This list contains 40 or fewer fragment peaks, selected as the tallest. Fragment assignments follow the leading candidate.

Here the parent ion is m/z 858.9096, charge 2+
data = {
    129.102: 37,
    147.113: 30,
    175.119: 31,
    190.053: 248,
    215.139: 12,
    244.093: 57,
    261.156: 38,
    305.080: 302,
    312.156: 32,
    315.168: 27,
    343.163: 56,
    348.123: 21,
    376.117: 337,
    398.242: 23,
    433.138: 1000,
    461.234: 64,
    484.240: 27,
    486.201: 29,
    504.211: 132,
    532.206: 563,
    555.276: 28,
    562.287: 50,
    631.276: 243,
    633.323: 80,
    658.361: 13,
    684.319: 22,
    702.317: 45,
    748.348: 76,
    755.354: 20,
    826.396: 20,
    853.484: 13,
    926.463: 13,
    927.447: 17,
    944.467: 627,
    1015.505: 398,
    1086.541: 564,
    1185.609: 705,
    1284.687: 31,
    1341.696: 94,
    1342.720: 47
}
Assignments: 129.102 is y1-H2O | 147.113 is y1 | 190.053 is b1 | 244.093 is internal-EN | 261.156 is y2 | 305.080 is b2 | 312.156 is internal-PVD | 343.163 is internal-DAGV | 348.123 is a3 | 376.117 is b3 | 433.138 is b4 | 461.234 is y4 | 484.240 is internal-PVDAT | 504.211 is a5 | 532.206 is b5 | 555.276 is internal-PVDATA | 562.287 is y5 | 631.276 is b6 | 633.323 is y6 | 702.317 is b7 | 748.348 is y7 | 926.463 is y9-H2O | 927.447 is y9-NH3 | 944.467 is y9 | 1015.505 is y10 | 1086.541 is y11 | 1185.609 is y12 | 1284.687 is y13 | 1341.696 is y14
Rank 1: [Acetyl]-M[Oxidation]DAGVVAAPVDATAENK
Conf.: 0.99
Molecular formula: C71H117N19O28S
Mass error: +0.6 ppm
Explained intensity: 96%
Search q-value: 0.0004

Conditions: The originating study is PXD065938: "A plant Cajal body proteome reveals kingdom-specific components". This sample is of Nicotiana benthamiana origin. Conditions of this sample: material: leaf nuclear fractions and isolated Cajal bodies; extract: fluorescence-activated sorted nuclei and particles, crosslink reversed; method: label-free, Orbitrap Exploris 480, top20 HCD; pooled peak list. The sample was digested using trypsin. Processing: isotope clusters collapsed and converted to charge 1; other peaks left as measured.